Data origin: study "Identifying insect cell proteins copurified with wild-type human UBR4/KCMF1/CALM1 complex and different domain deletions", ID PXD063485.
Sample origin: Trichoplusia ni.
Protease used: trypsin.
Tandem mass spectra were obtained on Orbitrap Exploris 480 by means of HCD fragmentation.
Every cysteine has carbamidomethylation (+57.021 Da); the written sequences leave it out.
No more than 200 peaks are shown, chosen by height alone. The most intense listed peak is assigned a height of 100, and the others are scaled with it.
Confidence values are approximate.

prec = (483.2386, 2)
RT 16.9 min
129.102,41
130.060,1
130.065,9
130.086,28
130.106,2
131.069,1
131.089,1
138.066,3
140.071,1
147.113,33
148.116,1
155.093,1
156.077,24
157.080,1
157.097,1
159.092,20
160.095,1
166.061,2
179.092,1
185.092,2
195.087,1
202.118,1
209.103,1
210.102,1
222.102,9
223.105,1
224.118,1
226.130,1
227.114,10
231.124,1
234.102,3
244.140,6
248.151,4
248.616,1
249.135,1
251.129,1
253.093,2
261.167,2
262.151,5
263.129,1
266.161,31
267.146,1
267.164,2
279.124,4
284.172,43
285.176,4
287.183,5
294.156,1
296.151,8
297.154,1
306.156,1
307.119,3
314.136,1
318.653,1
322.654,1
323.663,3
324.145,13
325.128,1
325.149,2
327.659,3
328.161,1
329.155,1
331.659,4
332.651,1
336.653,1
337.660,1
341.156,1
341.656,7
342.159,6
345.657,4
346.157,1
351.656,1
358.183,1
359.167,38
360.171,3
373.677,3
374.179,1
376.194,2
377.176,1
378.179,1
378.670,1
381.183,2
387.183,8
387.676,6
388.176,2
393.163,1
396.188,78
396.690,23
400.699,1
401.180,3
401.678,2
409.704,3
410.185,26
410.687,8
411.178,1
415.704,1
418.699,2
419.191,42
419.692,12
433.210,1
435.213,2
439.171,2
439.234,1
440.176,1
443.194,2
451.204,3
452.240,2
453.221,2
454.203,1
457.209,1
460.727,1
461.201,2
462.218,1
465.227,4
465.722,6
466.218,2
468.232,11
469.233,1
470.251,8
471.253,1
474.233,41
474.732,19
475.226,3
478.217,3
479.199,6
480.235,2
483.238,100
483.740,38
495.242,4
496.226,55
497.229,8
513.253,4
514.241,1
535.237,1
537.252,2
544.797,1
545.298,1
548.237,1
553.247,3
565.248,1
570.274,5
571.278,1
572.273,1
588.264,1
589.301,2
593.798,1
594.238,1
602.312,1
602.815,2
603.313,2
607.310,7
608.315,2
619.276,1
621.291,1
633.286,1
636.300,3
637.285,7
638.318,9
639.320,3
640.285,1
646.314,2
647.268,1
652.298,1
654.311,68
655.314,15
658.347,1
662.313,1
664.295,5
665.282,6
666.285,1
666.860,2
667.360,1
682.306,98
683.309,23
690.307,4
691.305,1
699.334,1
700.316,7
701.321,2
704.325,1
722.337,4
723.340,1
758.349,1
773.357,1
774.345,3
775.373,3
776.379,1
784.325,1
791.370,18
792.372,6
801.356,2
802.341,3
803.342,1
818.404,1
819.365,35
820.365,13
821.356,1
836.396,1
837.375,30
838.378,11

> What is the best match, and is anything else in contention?
SRDHWHK, 0.98

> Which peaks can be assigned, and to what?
{"129.102": "y(1)-H2O", "130.086": "y(1)-NH3", "131.089": "y(1)-NH3 iso1", "147.113": "y(1)", "148.116": "y(1) iso1", "159.092": "immonium W", "160.095": "immonium W iso1", "226.130": "b(2)-H2O", "227.114": "b(2)-NH3", "244.140": "b(2)", "248.616": "b(4)^2+", "253.093": "DH internal", "266.161": "y(2)-H2O", "267.146": "y(2)-NH3", "267.164": "y(2)-H2O iso1", "284.172": "y(2)", "285.176": "y(2) iso1", "296.151": "HW-CO internal", "297.154": "HW-CO internal iso1", "324.145": "HW internal", "325.149": "HW internal iso1", "332.651": "b(5)-H2O^2+", "341.156": "b(3)-H2O", "341.656": "b(5)^2+", "359.167": "b(3)", "360.171": "b(3) iso1", "401.180": "b(6)-H2O^2+", "401.678": "b(6)-H2O^2+ iso1", "410.185": "b(6)^2+", "410.687": "b(6)^2+ iso1", "439.171": "DHW internal", "440.176": "DHW internal iso1", "452.240": "y(3)-H2O", "453.221": "y(3)-NH3", "461.201": "HWH internal", "468.232": "a(4)", "469.233": "a(4) iso1", "470.251": "y(3)", "471.253": "y(3) iso1", "474.233": "parent-H2O^2+", "474.732": "parent-H2O^2+ iso1", "478.217": "b(4)-H2O", "479.199": "b(4)-NH3", "483.238": "parent^2+", "483.740": "parent^2+ iso1", "496.226": "b(4)", "497.229": "b(4) iso1", "589.301": "y(4)-H2O", "607.310": "y(4)", "608.315": "y(4) iso1", "654.311": "a(5)", "655.314": "a(5) iso1", "664.295": "b(5)-H2O", "665.282": "b(5)-NH3", "666.285": "b(5)-NH3 iso1", "682.306": "b(5)", "683.309": "b(5) iso1", "704.325": "y(5)-H2O", "722.337": "y(5)", "723.340": "y(5) iso1", "791.370": "a(6)", "792.372": "a(6) iso1", "801.356": "b(6)-H2O", "802.341": "b(6)-NH3", "803.342": "b(6)-NH3 iso1", "819.365": "b(6)", "820.365": "b(6) iso1"}

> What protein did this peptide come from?
40S ribosomal protein S8 (LOC113492883, A0A7E5VDR6), residues 4 to 10; the same sequence is also encoded elsewhere (other genes: 1).